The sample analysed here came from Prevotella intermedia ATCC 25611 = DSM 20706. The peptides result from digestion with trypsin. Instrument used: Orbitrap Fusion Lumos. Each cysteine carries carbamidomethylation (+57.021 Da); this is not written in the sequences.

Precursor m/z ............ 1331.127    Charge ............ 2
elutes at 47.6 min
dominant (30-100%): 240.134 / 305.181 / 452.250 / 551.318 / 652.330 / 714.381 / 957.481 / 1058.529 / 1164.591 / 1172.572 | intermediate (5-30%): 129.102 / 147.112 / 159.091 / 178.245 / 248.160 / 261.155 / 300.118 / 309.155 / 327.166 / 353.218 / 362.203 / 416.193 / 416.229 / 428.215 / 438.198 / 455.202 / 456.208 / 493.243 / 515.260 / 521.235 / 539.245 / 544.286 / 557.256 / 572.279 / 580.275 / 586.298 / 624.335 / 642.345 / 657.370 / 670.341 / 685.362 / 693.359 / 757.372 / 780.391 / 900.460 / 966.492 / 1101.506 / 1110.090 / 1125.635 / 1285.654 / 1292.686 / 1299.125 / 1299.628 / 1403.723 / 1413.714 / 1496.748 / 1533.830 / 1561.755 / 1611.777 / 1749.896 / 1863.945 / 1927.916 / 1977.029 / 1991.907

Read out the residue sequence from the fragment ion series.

For precursor m/z 1331.127 and charge 2+: neutral mass 2660.239 Da.

The y series goes from the C-terminus, and its starting value is water plus a proton (19.018):
y1 147.112: +128.094 = K
y2 248.160: +101.048 = T
y3 305.181: +57.021 = G
y4 452.250: +147.069 = F
y5 551.318: +99.068 = V
y6 714.381: +163.063 = Y
y7 900.460: +186.079 = W
y8 957.481: +57.021 = G
y9 1058.529: +101.048 = T
y10 1172.572: +114.043 = N
y11 1285.654: +113.082 = L/I
y12 1413.714: +128.060 = Q
y? 1991.907: +578.193 = a stretch that the mass alone does not identify
Last y ion to whole peptide (MH+): 669.34 = a stretch that the mass alone does not identify

b series, read from the N-terminus, beginning at a proton (1.007):
b? 240.134: +239.127 = a stretch that the mass alone does not identify
b? 327.166: +87.032 = S
b? 456.208: +129.042 = E
b? 557.256: +101.048 = T
b? 670.341: +113.085 = L/I
b? 757.372: +87.031 = S
b? 1101.506: +344.134 = a stretch that the mass alone does not identify

Across the two ladders, b 1101.506 to the complement of y 1413.714: 147.03 = M(+15.99)

Sequence with mass gaps: {239.127}SETLS{344.134}M[+15.9949]QLNTGWYVFGTK. Each L may be isoleucine.

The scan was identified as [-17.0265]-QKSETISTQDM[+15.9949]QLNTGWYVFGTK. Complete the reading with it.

239.127 = [-17.0265]-QK (calculated 239.127)
344.134 = TQD (calculated 344.133)
Total: 2660.243 Da calculated, 2660.239 Da from the precursor.

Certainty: confident, 99%
Explained peaks:
129.102  y1-H2O
147.112  y1
159.091  imm W
240.134  b2
248.160  y2
305.181  y3
309.155  b3-H2O
327.166  b3
428.215  a4
438.198  b4-H2O
452.250  y4
456.208  b4
539.245  b5-H2O
551.318  y5
557.256  b5
642.345  a6
652.330  b6-H2O
670.341  b6
714.381  y6
757.372  b7
900.460  y7
957.481  y8
1058.529  y9
1101.506  b10
1172.572  y10
1285.654  y11
1299.125  precursor-CH4SO 2+
1299.628  precursor-CH4SO 2+ M+1
1413.714  y12
1496.748  y13-CH4SO
1611.777  y14-CH4SO
1927.916  y17-CH4SO
1991.907  y17
Likely co-fragmented peptide: VSAWAGIINSELQKPTSVSLSMTNK/2 at m/z 1331.20, with y2 261.155, y3 362.203, y4 493.243, b5 515.260, b6 572.279, y5 580.275, b7 685.362, y6 693.359, y7 780.391, y9 966.492, y11 1164.591, y12 1292.686, y14 1533.830, y16 1749.896, y17 1863.945, y18 1977.029